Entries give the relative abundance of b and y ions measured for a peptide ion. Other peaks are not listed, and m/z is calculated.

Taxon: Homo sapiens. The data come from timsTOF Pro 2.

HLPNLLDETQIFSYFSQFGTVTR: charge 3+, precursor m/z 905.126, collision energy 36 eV
1) 476.28[464] [y4]
2) 517.27[422] [b9^2]
3) 521.77[488] [y9^2]
4) 533.30[526] [y5]
5) 575.33[455] [b5]
6) 603.30[967] [y10^2]
7) 637.84[550] [b11^2]
8) 680.37[327] [y6]
9) 688.41[213] [b6]
10) 711.37[507] [b12^2]
11) 720.35[441] [y12^2]
12) 754.89[597] [b13^2]
13) 776.89[479] [y13^2]
14) 803.44[346] [b7]
15) 808.43[583] [y7]
16) 836.42[517] [b14^2]
17) 891.45[393] [y15^2]
18) 895.46[1000] [y8]
19) 932.48[336] [b8]
20) 1033.53[246] [b9]
21) 1042.53[327] [y9]
22) 1119.55[412] [b19^2]
23) 1161.59[232] [b10]
24) 1205.59[232] [y10]
25) 1232.11[555] [y21^2]
26) 1274.67[668] [b11]
27) 1292.63[232] [y11]
28) 1439.70[161] [y12]

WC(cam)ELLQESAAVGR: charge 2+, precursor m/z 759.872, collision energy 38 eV
1) 473.28[638] [y5]
2) 476.16[567] [b3]
3) 689.36[419] [y7]
4) 817.42[1000] [y8]
5) 930.50[319] [y9]
6) 1043.58[338] [y10]
7) 1172.63[271] [y11]

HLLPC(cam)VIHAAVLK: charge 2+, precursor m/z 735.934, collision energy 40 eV
1) 251.15[753] [b2]
2) 364.23[758] [b3]
3) 501.34[1000] [y5]
4) 638.40[500] [y6]
5) 720.39[393] [b6]
6) 751.48[220] [y7]
7) 833.47[505] [b7]
8) 970.53[462] [b8]
9) 1010.58[355] [y9]
10) 1107.63[446] [y10]
11) 1220.72[446] [y11]
12) 1333.80[317] [y12]

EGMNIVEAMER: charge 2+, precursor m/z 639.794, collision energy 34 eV
1) 187.07[12] [b2]
2) 304.16[24] [y2]
3) 318.11[27] [b3]
4) 432.15[136] [b4]
5) 435.20[110] [y3]
6) 506.24[271] [y4]
7) 545.24[96] [b5]
8) 635.28[548] [y5]
9) 644.31[25] [b6]
10) 734.35[1000] [y6]
11) 773.35[36] [b7]
12) 844.39[11] [b8]
13) 847.43[358] [y7]
14) 961.48[249] [y8]
15) 975.43[10] [b9]
16) 1092.52[13] [y9]
17) 1104.47[6] [b10]
18) 1149.54[12] [y10]

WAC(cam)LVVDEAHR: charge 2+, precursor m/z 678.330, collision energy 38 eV
1) 258.12[348] [b2]
2) 383.21[238] [y3]
3) 418.15[212] [b3]
4) 512.26[253] [y4]
5) 531.24[225] [b4]
6) 627.28[385] [y5]
7) 630.31[171] [b5]
8) 726.35[1000] [y6]
9) 825.42[362] [y7]
10) 844.40[323] [b7]
11) 938.51[368] [y8]
12) 973.44[478] [b8]
13) 1098.54[115] [y9]
14) 1169.57[117] [y10]

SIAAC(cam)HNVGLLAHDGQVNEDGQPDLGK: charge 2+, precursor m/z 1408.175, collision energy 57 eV
1) 432.25[395] [y4]
2) 529.30[420] [y5]
3) 640.29[1000] [b6]
4) 714.38[427] [y7]
5) 1023.50[529] [b10]
6) 1207.63[229] [b12]

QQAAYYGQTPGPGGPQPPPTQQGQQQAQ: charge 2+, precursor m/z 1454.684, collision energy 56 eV
1) 562.26[656] [b5]
2) 602.29[595] [y5]
3) 659.31[816] [y6]
4) 725.33[497] [b6]
5) 782.35[442] [b7]
6) 787.37[454] [y7]
7) 910.41[294] [b8]
8) 915.43[687] [y8]
9) 1011.45[828] [b9]
10) 1108.51[417] [b10]
11) 1165.53[209] [b11]
12) 1210.58[1000] [y11]
13) 1307.63[344] [y12]
14) 1319.60[515] [b13]
15) 1601.73[325] [b16]

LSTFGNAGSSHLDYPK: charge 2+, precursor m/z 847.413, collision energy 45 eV
1) 407.23[1000] [y3]
2) 449.24[542] [b4]
3) 635.34[486] [y5]
4) 748.36[556] [b8]
5) 772.40[382] [y6]
6) 835.39[417] [b9]
7) 859.43[431] [y7]
8) 922.43[382] [b10]
9) 946.46[396] [y8]
10) 1003.48[569] [y9]
11) 1059.49[62] [b11]
12) 1074.52[479] [y10]
13) 1172.57[417] [b12]
14) 1188.56[160] [y11]
15) 1245.59[681] [y12]
16) 1450.66[757] [b14]

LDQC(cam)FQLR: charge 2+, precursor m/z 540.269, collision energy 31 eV
1) 288.20[892] [y2]
2) 416.26[892] [y3]
3) 517.21[1000] [b4]
4) 563.33[677] [y4]
5) 723.36[600] [y5]
6) 851.42[615] [y6]
7) 966.45[984] [y7]

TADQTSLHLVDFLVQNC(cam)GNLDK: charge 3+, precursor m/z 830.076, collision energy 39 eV
1) 288.12[58] [b3]
2) 484.25[644] [b9^2]
3) 524.25[628] [y9^2]
4) 546.29[314] [y5]
5) 591.29[319] [b11^2]
6) 664.83[513] [b12^2]
7) 706.32[576] [y6]
8) 721.37[1000] [b13^2]
9) 820.36[854] [y7]
10) 854.40[298] [b8]
11) 948.42[723] [y8]
12) 967.48[356] [b9]
13) 1047.49[304] [y9]
14) 1158.57[403] [y20^2]
15) 1540.80[257] [b14]

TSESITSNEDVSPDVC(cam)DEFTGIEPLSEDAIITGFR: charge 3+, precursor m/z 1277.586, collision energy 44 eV
1) 379.21[452] [y3]
2) 480.26[1000] [y4]
3) 593.34[553] [y5]
4) 659.85[452] [y12^2]
5) 809.43[673] [y15^2]
6) 859.95[548] [y16^2]
7) 949.41[116] [b9]
8) 1064.44[226] [b10]
9) 1108.56[186] [y10]
10) 1163.51[472] [b11]
11) 1185.07[548] [y21^2]
12) 1250.54[427] [b12]
13) 1318.70[588] [y12]
14) 1334.63[362] [y24^2]
15) 1384.16[171] [y25^2]
16) 1447.74[286] [y13]